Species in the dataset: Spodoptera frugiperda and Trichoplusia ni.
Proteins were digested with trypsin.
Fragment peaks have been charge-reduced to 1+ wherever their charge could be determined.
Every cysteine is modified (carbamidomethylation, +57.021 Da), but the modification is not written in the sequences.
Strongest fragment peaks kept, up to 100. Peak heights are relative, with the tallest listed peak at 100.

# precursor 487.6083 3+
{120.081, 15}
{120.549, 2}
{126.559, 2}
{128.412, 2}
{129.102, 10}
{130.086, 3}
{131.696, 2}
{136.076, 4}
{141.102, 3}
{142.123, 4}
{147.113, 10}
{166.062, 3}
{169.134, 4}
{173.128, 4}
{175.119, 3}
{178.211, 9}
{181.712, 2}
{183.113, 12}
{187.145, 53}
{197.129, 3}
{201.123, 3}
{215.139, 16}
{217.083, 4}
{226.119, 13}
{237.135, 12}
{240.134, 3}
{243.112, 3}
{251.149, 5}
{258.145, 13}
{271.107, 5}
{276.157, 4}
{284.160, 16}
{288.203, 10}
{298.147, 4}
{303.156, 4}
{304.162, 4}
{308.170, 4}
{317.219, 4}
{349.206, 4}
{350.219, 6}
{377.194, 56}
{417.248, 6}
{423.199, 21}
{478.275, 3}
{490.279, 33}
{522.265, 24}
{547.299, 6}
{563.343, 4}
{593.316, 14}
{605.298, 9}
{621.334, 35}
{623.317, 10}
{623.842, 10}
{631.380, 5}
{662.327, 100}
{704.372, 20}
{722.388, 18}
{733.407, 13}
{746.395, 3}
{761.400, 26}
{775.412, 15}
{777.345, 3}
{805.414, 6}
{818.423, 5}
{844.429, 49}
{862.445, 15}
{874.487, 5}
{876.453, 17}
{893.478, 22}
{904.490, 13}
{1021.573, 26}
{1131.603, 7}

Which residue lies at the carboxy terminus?
Arginine, R.

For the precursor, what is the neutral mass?
Neutral mass = 3 × (m/z − 1.00728) = 1459.803 Da.

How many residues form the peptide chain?
The peptide has 12 residues.

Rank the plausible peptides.
LTPQKFDTLLER [confident]

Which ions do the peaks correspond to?
immonium F	120.081
y1	175.119
a2	187.145
b2-H2O	197.129
b2	215.139
y2	304.162
b6-H2O++	349.206
y3	417.248
y10++	623.842
y5	631.380
y6	746.395
y7-NH3	876.453
y7	893.478
y8	1021.573
y9-H2O	1131.603

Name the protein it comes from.
Eukaryotic translation initiation factor 4 gamma 3 isoform X1 (LOC118281452, A0A9R0DKE6, Spodoptera frugiperda), residues 1044 to 1055; the same sequence is also encoded elsewhere (other genes: 2).

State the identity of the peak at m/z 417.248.
mz=417.248; ion=y3; description=the last 3 residues (LER), charge 1+

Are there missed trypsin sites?
Missed cleavages: 1; C-terminal to K5.